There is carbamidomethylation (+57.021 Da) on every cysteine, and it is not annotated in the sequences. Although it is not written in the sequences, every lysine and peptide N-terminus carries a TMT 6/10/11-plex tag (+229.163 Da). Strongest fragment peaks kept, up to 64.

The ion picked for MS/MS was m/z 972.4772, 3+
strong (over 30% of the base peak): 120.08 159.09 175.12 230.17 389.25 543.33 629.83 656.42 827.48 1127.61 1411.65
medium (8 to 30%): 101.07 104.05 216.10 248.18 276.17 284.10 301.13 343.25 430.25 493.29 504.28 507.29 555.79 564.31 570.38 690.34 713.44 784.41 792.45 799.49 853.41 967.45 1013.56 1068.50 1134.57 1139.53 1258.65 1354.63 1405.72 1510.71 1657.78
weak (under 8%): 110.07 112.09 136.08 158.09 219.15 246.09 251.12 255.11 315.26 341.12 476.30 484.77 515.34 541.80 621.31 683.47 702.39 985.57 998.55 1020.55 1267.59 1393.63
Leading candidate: AEILGNWNMFVGSQATNYGEDLTR (99%)
Modifications: only the fixed ones | Elemental formula: C125[13C]4H196N33[15N]O41S | Calculated monoisotopic mass: 2914.4122 Da | Intensity explained: 76% | Cleavages seen: 21 of 23 | Protein match: Reticulocalbin-3 (RCN3, Q96D15) | Taxon: Homo sapiens | Order taken from the database: A1-E2, G19-E20
Assignments:
imm. Q	101.07
imm. M	104.05
imm. R-NH3	112.09
imm. F	120.08
imm. Y	136.08
y1-NH3	158.09
imm. W	159.09
y1	175.12
SQ internal	216.10
tag ion	230.17
NM internal	246.09
y2	276.17
NW internal	301.13
y3	389.25
b2	430.25
y4	504.28
a3	515.34
b3	543.33
b4	656.42
y6	690.34
b5	713.44
a6	799.49
b6	827.48
y7	853.41
y8	967.45
a7	985.57
b7	1013.56
y9	1068.50
b8	1127.61
y10	1139.53
b9	1258.65
y11	1267.59
y12	1354.63
y13-H2O	1393.63
b10	1405.72
y13	1411.65
y14	1510.71
y15	1657.78

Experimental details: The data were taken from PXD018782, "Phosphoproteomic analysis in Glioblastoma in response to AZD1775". Species sampled: Homo sapiens. Proteolytic enzyme: trypsin. Fragmentation mode: HCD.